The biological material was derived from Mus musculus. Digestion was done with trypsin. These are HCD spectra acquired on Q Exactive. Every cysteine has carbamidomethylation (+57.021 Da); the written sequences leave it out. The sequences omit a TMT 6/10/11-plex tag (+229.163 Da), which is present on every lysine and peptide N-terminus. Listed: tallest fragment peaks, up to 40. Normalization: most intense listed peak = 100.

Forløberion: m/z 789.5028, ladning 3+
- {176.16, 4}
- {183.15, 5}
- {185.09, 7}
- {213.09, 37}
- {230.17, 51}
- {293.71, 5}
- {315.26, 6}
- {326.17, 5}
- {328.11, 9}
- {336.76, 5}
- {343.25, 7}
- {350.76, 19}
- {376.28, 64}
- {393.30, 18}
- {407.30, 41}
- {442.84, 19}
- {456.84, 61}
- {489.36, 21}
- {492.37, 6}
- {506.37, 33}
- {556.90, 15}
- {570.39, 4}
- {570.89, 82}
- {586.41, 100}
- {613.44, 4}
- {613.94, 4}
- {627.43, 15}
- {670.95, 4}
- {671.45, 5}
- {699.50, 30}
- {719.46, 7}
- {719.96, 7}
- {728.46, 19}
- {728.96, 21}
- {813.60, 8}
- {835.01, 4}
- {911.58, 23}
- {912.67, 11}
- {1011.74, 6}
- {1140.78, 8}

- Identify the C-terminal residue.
  It is lysine (K).

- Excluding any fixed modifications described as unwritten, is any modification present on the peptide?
  No, none to report.

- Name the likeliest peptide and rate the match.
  {"IKLVVEISDPDLPLK": "very strong, 99%"}

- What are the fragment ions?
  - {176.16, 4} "none"
- {183.15, 5} "none"
- {185.09, 7} "int. DP-CO"
- {213.09, 37} "int. DP"
- {230.17, 51} "whole tag"
- {293.71, 5} "y3++"
- {315.26, 6} "a1+"
- {326.17, 5} "int. PDL"
- {328.11, 9} "int. DPD"
- {336.76, 5} "none"
- {343.25, 7} "b1+"
- {350.76, 19} "b2++"
- {376.28, 64} "y1+"
- {393.30, 18} "none"
- {407.30, 41} "b3++"
- {442.84, 19} "none"
- {456.84, 61} "b4++"
- {489.36, 21} "y2+"
- {492.37, 6} "none"
- {506.37, 33} "b5++"
- {556.90, 15} "none"
- {570.39, 4} "none"
- {570.89, 82} "b6++"
- {586.41, 100} "y3+"
- {613.44, 4} "none"
- {613.94, 4} "none"
- {627.43, 15} "b7++"
- {670.95, 4} "b8++"
- {671.45, 5} "b8++ isotope"
- {699.50, 30} "y4+"
- {719.46, 7} "b9-H2O++"
- {719.96, 7} "b9-H2O++ isotope"
- {728.46, 19} "b9++"
- {728.96, 21} "b9++ isotope"
- {813.60, 8} "b3+"
- {835.01, 4} "none"
- {911.58, 23} "y6+"
- {912.67, 11} "b4+"
- {1011.74, 6} "b5+"
- {1140.78, 8} "b6+"